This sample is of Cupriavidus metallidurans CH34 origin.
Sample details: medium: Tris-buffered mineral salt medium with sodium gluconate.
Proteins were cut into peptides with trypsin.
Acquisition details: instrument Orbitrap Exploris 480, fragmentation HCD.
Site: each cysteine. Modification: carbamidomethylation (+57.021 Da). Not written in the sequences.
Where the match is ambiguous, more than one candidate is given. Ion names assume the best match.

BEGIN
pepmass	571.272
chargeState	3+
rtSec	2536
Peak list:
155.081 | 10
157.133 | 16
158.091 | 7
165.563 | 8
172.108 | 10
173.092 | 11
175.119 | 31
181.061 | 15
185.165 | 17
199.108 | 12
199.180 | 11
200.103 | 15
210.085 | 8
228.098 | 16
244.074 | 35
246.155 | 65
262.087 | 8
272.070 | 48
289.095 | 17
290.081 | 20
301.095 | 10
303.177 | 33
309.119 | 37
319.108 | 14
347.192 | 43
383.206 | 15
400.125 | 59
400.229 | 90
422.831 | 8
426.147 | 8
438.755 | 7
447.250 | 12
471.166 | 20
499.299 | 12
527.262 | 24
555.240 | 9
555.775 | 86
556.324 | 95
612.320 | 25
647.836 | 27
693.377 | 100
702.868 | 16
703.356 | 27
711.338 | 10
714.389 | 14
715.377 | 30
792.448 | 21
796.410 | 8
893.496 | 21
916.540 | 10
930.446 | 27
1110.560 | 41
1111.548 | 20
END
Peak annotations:
175.12 → y1 +R
246.16 → y2 +A
303.18 → y3 +G
400.23 → y4 +P
499.30 → y5 +V
556.32 → y6 +G
693.38 → y7 +H
347.19 → y7 2+
792.45 → y8 +V
893.50 → y9 +T
447.25 → y9 2+
527.26 → y10 2+ +C
1110.56 → y11 +G
555.78 → y11 2+
612.32 → y12 2+ +I
647.84 → y13 2+ +A
290.08 → b2 +EC
158.09 → y1-NH3
383.21 → y4-NH3
702.87 → y14-H2O 2+
703.36 → y14-NH3 2+
272.07 → b2-H2O
400.13 → b3-H2O
471.17 → b4-H2O
262.09 → a2
155.08 → internal PG
172.11 → internal QA-CO
200.10 → internal QA
289.10 → internal CQ
301.10 → internal GCT-H2O
319.11 → internal GCT
Call: ECQAIGCTVHGVPGAR
Assignment confidence: near certain, 99%
Alternatives: n/a
Modifications: only the fixed ones | Elemental formula: C69H114N24O23S2 | Intensity explained: 75% | Bond coverage: 14 of 15 | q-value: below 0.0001 | Neutral mass: 1710.794 Da | Order taken from the database: E1-C2